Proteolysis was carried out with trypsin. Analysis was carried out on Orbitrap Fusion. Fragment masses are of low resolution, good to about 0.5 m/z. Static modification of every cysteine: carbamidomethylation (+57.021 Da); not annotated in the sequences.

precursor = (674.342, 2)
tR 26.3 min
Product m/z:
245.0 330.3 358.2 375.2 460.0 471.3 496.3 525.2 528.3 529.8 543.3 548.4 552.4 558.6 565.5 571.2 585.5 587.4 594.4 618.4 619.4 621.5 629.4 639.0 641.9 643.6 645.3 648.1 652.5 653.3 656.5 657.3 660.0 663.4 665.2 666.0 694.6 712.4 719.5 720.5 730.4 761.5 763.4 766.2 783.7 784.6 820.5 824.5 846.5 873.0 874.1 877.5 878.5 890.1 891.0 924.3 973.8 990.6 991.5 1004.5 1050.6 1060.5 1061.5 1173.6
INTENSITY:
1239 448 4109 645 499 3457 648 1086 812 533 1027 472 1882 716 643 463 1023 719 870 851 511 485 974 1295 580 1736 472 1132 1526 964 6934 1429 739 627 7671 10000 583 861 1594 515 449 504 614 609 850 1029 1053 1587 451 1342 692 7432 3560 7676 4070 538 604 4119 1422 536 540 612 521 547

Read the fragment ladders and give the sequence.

For the precursor at m/z 674.342 in charge state 2+, the neutral mass is 1346.669 Da.

In the y series, reading runs from the C-terminus and begins at water plus a proton (19.018):
y ion 375.2: +356.2 = an unread stretch
y ion 618.4: +243.2 = maybe D + K/Q, or E + N, or G + W, or R + S; order not shown
y ion 719.5: +101.1 = T
y ion 820.5: +101.0 = T
y ion 877.5: +57.0 = G
y ion 990.6: +113.1 = L/I
Remainder from the last y ion to MH+: 357.1 = an unread stretch

b series (read from the N-terminus; start 1.007, a proton):
b2 245.0: +244.0 = maybe D + E, or F + P, or L/I + M, or M(+15.99) + P; order not shown
b3 358.2: +113.2 = L/I
b4 471.3: +113.1 = L/I
b5 528.3: +57.0 = G
b6 629.4: +101.1 = T
b7 730.4: +101.0 = T
b ion 1060.5: +330.1 = an unread stretch
b ion 1173.6: +113.1 = L/I
Between the last b ion and the whole peptide (MH+ - H2O): 156.1 = R

The complement of y 375.2 lies 87.0 from b 1060.5: S

These steps get as far as (244.0 Da)LLGTT(243.2 Da)SLR, leaving the gaps open. Read L as L or I.

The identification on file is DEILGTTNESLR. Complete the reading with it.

DE accounts for the 244.0 gap (calc. 244.070).
NE accounts for the 243.2 gap (calc. 243.086).
The whole peptide comes to 1346.668 Da, against 1346.669 measured.

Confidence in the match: high
Fragment ions:
y3	375.2
y5	618.4
y6	719.5
y7	820.5
y8	877.5
y9	990.6
y10++	552.4
b2	245.0
b3	358.2
b4	471.3
b5	528.3
b6	629.4
b7	730.4
b10	1060.5
b11	1173.6
y10-H2O++	543.3
b7-H2O	712.4
a3	330.3
precursor-H2O++	665.2
y6 13C	720.5
y8 13C	878.5
y9 13C	991.5
b10 13C	1061.5